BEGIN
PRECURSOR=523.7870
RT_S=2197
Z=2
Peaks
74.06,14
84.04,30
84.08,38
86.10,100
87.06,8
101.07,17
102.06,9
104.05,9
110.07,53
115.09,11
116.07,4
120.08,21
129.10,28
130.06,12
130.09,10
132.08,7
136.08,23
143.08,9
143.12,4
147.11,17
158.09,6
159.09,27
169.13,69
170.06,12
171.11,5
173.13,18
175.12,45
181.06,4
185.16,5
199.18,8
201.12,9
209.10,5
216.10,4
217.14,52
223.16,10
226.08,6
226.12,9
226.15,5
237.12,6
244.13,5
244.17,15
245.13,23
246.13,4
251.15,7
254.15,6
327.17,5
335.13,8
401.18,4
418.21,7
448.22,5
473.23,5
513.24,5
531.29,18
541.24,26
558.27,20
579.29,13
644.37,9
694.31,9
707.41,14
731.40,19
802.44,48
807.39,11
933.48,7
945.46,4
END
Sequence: LMASIIQDR
Estimated probability: 99%
Mass error: +0.4 ppm | Precursor neutral mass: 1045.559 Da | Residues the ladder does not order: Q7-D8
Ions assigned: 84.04 is imm(Q-NH3), 86.10 is imm(L/I), 101.07 is imm(Q), 104.05 is imm(M), 158.09 is y1-NH3, 175.12 is y1, 217.14 is a2, 245.13 is b2, 401.18 is y3-NH3, 418.21 is y3, 531.29 is y4, 644.37 is y5, 731.40 is y6, 802.44 is y7, 933.48 is y8

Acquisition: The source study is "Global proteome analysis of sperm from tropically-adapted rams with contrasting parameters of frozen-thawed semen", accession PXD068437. The sample was taken from Ovis aries. Cleavage enzyme: trypsin. Recorded on Q Exactive Plus.